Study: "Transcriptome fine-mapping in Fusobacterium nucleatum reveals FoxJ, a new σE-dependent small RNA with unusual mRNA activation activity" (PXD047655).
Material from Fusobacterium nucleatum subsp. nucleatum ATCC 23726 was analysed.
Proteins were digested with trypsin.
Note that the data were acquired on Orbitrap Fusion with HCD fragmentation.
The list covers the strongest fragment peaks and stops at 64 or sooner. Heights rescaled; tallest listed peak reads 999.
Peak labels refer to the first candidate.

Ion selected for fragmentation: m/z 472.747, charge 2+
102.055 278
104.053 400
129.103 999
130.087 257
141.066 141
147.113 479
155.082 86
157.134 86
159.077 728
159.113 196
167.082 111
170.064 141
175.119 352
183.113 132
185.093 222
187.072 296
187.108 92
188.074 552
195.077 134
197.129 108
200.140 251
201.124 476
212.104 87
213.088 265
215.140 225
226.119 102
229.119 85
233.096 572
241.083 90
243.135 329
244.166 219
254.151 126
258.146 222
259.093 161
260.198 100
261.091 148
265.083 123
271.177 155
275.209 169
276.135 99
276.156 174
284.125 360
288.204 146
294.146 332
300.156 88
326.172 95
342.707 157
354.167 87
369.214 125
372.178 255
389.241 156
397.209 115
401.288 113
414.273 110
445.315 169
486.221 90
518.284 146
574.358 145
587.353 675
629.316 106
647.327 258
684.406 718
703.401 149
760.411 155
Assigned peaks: y1 = 175.119; y2 = 288.204; y3 = 401.288; y5 = 587.353; y6 = 684.406; y6^2 = 342.707; b2 = 261.091; y2-NH3 = 271.177; a2 = 233.096; PDA internal = 284.125; PDAI internal = 397.209; imm(E) = 102.055; imm(M) = 104.053
Assignment: MEPDAILR
Confidence: very strong, 98%
Monoisotopic mass: 943.4797 Da
Backbone bonds with an ion: 5 of 7
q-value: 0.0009
Protein match: ABC transporter, substrate-binding protein, family 5 (dppA, D5RB36)
Protein positions: 401-408
Neutral mass: 943.479 Da
Another precursor seems to contribute: DALEELEK (2+, m/z 473.74): y1 = 147.113; b2 = 187.072; y2 = 276.156; b3 = 300.156; y3 = 389.241; y4 = 518.284; y5 = 647.327; y6 = 760.411